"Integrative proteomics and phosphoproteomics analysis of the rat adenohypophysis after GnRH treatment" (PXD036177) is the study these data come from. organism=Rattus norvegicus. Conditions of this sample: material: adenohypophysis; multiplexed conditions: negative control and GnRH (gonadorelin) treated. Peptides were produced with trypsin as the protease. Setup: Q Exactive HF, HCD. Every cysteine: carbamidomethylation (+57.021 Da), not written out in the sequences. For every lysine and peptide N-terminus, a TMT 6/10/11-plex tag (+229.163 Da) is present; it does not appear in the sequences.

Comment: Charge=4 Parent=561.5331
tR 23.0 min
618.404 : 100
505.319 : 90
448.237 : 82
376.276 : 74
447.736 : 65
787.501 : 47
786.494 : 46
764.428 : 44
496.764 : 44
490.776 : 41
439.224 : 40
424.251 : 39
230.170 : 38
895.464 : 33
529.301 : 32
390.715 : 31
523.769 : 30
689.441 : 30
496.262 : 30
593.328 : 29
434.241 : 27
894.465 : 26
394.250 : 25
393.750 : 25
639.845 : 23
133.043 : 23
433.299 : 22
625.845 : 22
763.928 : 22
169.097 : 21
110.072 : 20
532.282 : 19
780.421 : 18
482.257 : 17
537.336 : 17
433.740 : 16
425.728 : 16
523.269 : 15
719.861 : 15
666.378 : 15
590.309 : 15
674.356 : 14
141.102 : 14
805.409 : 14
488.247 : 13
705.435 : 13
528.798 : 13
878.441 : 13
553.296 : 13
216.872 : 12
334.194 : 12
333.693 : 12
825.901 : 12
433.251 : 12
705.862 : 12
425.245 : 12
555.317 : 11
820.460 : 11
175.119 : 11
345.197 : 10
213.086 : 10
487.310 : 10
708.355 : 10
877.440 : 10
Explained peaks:
ion	m/z
y1+ +K	376.28
y2+ +G	433.30
y3+ +C	593.33
y4+ +D	708.36
y5+ +P	805.41
b1+ +D	345.20
b2+ +H	482.26
b3+ +A	553.30
b8++	590.31
b9++ +V	639.85
b10++ +C	719.86
b12++ +PD	825.90
H immonium	110.07
C(cam) immonium	133.04
tag ion	230.17
Proposed peptides: {"DHAPERPFVCPDCGK": "99%"}
Mods: only the fixed ones
Intensity explained: 20%
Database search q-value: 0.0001
Protein match: DNA-binding protein REPIN1 (Repin1, Q68H95)
Species: Rattus norvegicus
Neutral mass: 2242.103 Da
Order not shown by the fragments: P4-F8